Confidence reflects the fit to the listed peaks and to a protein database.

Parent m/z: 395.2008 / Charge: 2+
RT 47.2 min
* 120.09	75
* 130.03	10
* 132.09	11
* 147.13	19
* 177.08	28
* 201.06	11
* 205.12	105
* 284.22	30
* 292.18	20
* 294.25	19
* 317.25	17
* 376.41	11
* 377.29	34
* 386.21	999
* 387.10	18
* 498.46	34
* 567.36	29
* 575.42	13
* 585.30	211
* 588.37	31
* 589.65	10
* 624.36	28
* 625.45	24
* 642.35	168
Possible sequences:
#1 FGSGFFK | high
Modifications: none; Theoretical neutral mass: 788.3857 Da; Intensity explained: 85%; Bond coverage: 5 of 6; Organism: Magallana gigas; Neutral mass: 788.387 Da
Fragment ions:
147.13	y1
177.08	a2
205.12	b2
284.22	y5-H2O++
292.18	b3
294.25	y2
386.21	p-H2O++
567.36	y5-H2O
585.30	y5
624.36	y6-H2O
642.35	y6

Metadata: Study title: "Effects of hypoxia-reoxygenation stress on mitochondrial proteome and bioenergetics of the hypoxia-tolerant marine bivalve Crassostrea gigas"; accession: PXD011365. The material is from Magallana gigas. The sample: material: gill mitochondria. The proteins underwent trypsin digestion. Peptide fragmentation: CID. MS2 resolution: low (0.5 m/z tolerance).